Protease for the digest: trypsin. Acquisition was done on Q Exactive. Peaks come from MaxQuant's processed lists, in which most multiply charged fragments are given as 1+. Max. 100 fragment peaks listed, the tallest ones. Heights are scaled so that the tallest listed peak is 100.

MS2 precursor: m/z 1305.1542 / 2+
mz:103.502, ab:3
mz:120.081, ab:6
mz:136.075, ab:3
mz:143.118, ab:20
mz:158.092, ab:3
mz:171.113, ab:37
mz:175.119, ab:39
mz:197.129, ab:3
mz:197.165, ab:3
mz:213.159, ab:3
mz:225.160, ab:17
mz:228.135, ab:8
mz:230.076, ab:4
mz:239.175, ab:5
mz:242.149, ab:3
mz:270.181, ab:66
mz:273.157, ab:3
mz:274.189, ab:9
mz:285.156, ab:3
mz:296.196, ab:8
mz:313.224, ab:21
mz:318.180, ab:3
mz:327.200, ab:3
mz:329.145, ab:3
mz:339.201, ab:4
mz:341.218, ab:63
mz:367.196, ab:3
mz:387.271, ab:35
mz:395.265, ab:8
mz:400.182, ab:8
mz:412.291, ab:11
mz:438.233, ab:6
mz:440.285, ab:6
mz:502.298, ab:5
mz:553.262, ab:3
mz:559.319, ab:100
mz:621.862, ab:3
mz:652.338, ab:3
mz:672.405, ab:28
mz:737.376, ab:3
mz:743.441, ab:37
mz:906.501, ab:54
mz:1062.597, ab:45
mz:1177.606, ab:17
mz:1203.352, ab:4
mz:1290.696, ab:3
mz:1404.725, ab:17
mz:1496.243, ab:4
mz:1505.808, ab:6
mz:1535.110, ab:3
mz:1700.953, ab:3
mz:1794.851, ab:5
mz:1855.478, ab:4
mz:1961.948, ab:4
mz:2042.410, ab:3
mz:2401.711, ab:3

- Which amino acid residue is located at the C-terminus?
  Arginine, R.

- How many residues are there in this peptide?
  It has 24 residues.

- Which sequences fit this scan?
  GLVAVNDFC(cam)QTNLDGVYAIGDLVR 0.99

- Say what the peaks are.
  F immonium = 120.081 | Y immonium = 136.075 | a2 = 143.118 | y1-NH3 = 158.092 | b2 = 171.113 | y1 = 175.119 | int LV = 213.159 | int NL = 228.135 | int ND = 230.076 | int AIG = 242.149 | b3 = 270.181 | y2 = 274.189 | int AVN = 285.156 | a4 = 313.224 | int VND = 329.145 | b4 = 341.218 | y3 = 387.271 | int AVND = 400.182 | a5 = 412.291 | b5 = 440.285 | y4 = 502.298 | y5 = 559.319 | b7-NH3 = 652.338 | y6 = 672.405 | y7 = 743.441 | y8 = 906.501 | y10 = 1062.597 | y11 = 1177.606 | y12 = 1290.696 | y14 = 1505.808

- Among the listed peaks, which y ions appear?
  y1, y2, y3, y4, y5, y6, y7, y8, y10, y11, y12 and y14.